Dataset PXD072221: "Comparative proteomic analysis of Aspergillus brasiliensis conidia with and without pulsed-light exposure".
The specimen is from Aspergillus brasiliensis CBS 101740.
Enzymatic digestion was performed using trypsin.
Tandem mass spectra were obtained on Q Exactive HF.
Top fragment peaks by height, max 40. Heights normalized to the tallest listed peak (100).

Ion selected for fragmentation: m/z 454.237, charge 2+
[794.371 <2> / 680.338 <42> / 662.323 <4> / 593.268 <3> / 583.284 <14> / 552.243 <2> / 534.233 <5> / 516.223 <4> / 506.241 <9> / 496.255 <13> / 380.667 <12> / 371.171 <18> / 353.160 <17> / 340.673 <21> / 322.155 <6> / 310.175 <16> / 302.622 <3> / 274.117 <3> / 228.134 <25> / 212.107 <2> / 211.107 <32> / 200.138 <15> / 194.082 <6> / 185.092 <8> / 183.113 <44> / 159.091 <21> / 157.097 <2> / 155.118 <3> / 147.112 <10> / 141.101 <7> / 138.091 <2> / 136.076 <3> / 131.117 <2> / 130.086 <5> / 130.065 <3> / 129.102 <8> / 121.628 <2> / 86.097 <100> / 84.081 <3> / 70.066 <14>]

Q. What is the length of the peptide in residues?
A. It has 7 residues.

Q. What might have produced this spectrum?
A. LNPSWYK (0.99)

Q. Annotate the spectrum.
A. 70.066 [imm(P)], 84.081 [imm(K-17)], 86.097 [imm(L/I)], 129.102 [y1-18], 130.086 [y1-17], 136.076 [imm(Y)], 147.112 [y1], 157.097 [internal-PS-28], 159.091 [imm(W)], 185.092 [internal-PS], 200.138 [a2], 211.107 [b2-17], 228.134 [b2], 274.117 [internal-SW], 310.175 [y2], 340.673 [y5^2+], 353.160 [internal-PSW-18], 371.171 [internal-PSW], 496.255 [y3], 534.233 [internal-PSWY], 583.284 [y4], 662.323 [y5-18], 680.338 [y5]

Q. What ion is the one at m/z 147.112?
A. Ion y1 is the peak at m/z 147.112: the last residue (K), charge 1+.

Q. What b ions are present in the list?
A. b2.